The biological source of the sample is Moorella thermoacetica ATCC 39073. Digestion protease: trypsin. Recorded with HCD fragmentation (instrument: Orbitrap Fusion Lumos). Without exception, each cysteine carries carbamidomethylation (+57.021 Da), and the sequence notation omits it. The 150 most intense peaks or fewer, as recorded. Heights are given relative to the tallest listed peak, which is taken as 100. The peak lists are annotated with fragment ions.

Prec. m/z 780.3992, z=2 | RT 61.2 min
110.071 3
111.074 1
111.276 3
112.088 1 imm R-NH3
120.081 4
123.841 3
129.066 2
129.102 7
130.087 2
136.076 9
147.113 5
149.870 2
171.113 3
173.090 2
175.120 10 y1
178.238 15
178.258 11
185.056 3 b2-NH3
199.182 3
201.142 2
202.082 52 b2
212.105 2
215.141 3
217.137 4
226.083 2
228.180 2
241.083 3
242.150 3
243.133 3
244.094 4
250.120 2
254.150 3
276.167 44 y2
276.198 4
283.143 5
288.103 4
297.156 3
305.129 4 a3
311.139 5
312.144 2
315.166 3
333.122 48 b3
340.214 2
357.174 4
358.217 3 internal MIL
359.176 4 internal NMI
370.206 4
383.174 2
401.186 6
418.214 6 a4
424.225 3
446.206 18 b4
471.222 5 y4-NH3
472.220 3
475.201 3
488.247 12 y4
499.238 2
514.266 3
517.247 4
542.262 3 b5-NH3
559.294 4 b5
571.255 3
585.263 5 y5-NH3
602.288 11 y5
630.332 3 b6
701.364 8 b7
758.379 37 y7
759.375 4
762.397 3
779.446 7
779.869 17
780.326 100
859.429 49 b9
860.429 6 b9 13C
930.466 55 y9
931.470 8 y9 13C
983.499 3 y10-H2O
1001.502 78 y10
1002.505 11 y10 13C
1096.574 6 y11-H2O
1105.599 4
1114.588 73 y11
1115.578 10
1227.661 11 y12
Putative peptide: SNMILAATGVNPDTR (high)
Monoisotopic mass: 1558.7773 Da | Precursor error: +4.2 ppm | Intensity explained: 65% | Protein: Small ribosomal subunit protein uS13 (rpsM, Q2RFS3) | Location: 30-44 | Neutral mass: 1558.784 Da | Residues whose order the peaks leave open: S1-N2, P12-D13